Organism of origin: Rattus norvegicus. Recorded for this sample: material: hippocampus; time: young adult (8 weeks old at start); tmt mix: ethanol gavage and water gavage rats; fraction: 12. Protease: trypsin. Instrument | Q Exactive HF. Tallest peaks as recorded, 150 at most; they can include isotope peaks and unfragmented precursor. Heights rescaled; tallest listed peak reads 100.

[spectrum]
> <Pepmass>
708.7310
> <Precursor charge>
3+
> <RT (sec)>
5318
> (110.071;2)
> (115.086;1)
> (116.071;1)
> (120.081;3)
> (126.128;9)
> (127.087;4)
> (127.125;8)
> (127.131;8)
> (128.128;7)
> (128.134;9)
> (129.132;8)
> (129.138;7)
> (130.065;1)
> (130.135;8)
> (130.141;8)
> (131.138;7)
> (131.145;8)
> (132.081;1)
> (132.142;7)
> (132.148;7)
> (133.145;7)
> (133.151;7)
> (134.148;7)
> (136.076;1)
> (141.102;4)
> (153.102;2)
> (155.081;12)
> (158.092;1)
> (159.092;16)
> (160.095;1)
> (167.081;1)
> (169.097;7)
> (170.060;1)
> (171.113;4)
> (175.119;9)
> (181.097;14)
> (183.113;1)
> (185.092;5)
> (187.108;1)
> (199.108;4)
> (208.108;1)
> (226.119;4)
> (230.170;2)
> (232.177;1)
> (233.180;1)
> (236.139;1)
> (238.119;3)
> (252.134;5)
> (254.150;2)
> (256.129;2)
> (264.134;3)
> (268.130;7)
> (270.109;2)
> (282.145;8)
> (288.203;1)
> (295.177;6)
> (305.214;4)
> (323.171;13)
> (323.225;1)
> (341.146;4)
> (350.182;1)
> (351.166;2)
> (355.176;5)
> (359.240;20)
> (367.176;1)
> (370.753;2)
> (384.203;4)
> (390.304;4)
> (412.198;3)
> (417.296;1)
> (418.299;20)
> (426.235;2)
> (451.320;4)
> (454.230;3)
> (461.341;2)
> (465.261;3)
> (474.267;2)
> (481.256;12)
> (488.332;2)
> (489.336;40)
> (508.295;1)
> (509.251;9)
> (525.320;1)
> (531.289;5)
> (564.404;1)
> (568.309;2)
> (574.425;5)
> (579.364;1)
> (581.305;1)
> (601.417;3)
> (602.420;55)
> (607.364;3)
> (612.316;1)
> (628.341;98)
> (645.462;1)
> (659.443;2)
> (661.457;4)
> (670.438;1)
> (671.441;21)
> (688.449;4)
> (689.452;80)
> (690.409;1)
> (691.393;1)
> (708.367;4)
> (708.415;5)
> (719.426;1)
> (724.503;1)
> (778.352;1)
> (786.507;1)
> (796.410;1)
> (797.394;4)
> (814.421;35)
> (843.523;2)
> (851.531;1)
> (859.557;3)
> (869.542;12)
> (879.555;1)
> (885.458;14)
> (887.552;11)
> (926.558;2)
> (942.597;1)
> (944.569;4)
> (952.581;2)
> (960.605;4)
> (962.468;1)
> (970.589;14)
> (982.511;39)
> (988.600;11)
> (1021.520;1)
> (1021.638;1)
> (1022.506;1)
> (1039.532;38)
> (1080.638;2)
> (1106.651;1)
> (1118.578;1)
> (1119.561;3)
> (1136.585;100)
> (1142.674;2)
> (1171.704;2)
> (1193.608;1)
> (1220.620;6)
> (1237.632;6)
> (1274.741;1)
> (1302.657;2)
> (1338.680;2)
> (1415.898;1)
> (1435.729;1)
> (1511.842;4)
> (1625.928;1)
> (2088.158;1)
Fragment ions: [(175.119, "y1 +R"), (288.203, "y2 +L"), (359.240, "y3 +A"), (474.267, "y4 +D"), (531.289, "y5 +G"), (628.341, "y6 +P"), (814.421, "y7 +W"), (885.458, "y8 +A"), (982.511, "y9 +P"), (1039.532, "y10 +G"), (1136.585, "y11 +P"), (1237.632, "y12 +T"), (1338.680, "y13 +T"), (1435.729, "y14 +P"), (418.299, "b1 +[TMTpro]-L"), (489.336, "b2 +A"), (602.420, "b3 +I"), (689.452, "b4 +S"), (786.507, "b5 +P"), (887.552, "b6 +T"), (988.600, "b7 +T"), (1142.674, "b9 +PG"), (158.092, "y1-NH3"), (796.410, "y7-H2O"), (797.394, "y7-NH3"), (1021.520, "y10-H2O"), (1022.506, "y10-NH3"), (1118.578, "y11-H2O"), (1119.561, "y11-NH3"), (671.441, "b4-H2O"), (869.542, "b6-H2O"), (970.589, "b7-H2O"), (390.304, "a1"), (461.341, "a2"), (574.425, "a3"), (661.457, "a4"), (859.557, "a6"), (960.605, "a7"), (127.087, "internal PG-CO"), (141.102, "internal PA-CO"), (155.081, "internal PG"), (167.081, "internal SP-H2O"), (169.097, "internal PA"), (171.113, "internal PT-CO"), (181.097, "internal PT-H2O"), (185.092, "internal SP"), (199.108, "internal PT"), (226.119, "internal GPA"), (238.119, "internal TPG-H2O"), (252.134, "internal PGP"), (256.129, "internal TPG"), (270.109, "internal PGD"), (323.171, "internal PGPA"), (341.146, "internal PGDA"), (355.176, "internal PAW"), (412.198, "internal GPAW"), (454.230, "internal PTTPG"), (509.251, "internal PGPAW"), (159.092, "imm(W)"), (305.214, "cleaved tag"), (126.128, "tag reporter"), (127.125, "tag reporter"), (127.131, "tag reporter"), (128.128, "tag reporter"), (128.134, "tag reporter"), (129.132, "tag reporter"), (129.138, "tag reporter"), (130.135, "tag reporter"), (130.141, "tag reporter"), (131.138, "tag reporter"), (131.145, "tag reporter"), (132.142, "tag reporter"), (132.148, "tag reporter"), (133.145, "tag reporter"), (133.151, "tag reporter"), (134.148, "tag reporter"), (160.095, "imm(W) 13C")]
Rank 1: [TMTpro]-LAISPTTPGPAWPGDALR (secure)
PTMs: a TMTpro tag on the N-terminus; Molecular formula: C91[13C]7H155N23[15N]2O27; Calculated mass: 2123.1700 Da; Mass error: +0.6 ppm; Explained intensity: 86%; Backbone bonds with an ion: 17 of 17; Protein: Neurochondrin (Ncdn, O35095); Residues: 445-462; Organism: Rattus norvegicus; Observed mass: 2123.171 Da; Order not shown by the fragments: none